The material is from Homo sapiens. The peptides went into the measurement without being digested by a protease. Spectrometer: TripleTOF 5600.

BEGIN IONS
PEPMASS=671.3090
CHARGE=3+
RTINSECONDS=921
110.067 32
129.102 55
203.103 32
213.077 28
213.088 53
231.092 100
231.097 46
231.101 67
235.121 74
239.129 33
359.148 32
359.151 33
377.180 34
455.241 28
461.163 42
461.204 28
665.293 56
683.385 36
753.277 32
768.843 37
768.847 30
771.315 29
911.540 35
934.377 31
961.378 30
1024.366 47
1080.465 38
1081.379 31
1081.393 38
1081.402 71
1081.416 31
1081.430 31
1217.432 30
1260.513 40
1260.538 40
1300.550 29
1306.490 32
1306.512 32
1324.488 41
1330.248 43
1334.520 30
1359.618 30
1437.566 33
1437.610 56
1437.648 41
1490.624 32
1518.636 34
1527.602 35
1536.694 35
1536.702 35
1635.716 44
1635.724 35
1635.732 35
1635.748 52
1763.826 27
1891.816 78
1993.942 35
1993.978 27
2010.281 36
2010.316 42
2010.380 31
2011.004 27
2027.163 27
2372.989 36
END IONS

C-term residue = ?
Threonine, written T.

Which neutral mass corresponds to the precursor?
2010.905 Da, the result of (m/z minus 1.00728) times 3.

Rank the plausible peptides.
1. HPEEYDYM(+15.99)KDIVVQET: 99%

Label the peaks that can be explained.
110.067  a1
231.097  y2-H2O
235.121  b2
359.151  y3-H2O
377.180  y3
665.293  precursor-H2O 3+
753.277  b6-H2O
768.843  b12 2+
771.315  b6
934.377  b7
1081.393  b8
1260.538  b10-CH4SO
1306.512  b10-H2O
1324.488  b10
1437.610  b11
1518.636  b12-H2O
1536.694  b12
1635.732  b13
1763.826  b14